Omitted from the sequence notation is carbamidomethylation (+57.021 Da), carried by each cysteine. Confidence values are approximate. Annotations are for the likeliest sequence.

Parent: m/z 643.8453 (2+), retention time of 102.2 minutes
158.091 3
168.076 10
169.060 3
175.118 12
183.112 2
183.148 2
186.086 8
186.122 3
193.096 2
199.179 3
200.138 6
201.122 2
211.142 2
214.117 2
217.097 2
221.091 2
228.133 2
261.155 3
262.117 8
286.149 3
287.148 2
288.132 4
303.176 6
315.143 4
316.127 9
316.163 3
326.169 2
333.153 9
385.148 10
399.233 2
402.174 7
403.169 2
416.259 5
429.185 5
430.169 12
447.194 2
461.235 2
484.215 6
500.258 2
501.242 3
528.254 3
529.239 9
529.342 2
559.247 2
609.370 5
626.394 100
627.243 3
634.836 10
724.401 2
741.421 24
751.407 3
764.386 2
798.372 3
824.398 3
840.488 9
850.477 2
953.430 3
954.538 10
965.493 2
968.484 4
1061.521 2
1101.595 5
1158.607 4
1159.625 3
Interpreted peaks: 158.09 -> a2; 168.08 -> b2-H2O; 169.06 -> b2-NH3; 175.12 -> y1; 183.15 -> internal-PL-CO; 186.09 -> b2; 186.12 -> internal-NV-CO; 211.14 -> internal-PL; 214.12 -> internal-NV; 262.12 -> internal-FN; 286.15 -> y2-NH3; 303.18 -> y2; 315.14 -> b3-H2O; 316.13 -> b3-NH3; 326.17 -> internal-DPL; 333.15 -> b3; 399.23 -> y3-NH3; 416.26 -> y3; 429.19 -> b4-H2O; 430.17 -> b4-NH3; 447.19 -> b4; 528.25 -> b5-H2O; 529.24 -> b5-NH3; 529.34 -> y4; 609.37 -> y5-NH3; 626.39 -> y5; 634.84 -> prec-H2O²⁺; 724.40 -> y6-NH3; 741.42 -> y6; 840.49 -> y7; 954.54 -> y8; 1101.60 -> y9
Possible identities:
- QGFNVDPLLQR (very strong)
Formula: C57H91N17O17
Mass error: -1.4 ppm
Explained intensity: 74%
Measured neutral mass: 1285.676 Da
Residues the ladder does not order: Q1-G2

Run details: The enzyme used for digestion was trypsin. Instrument = Q Exactive.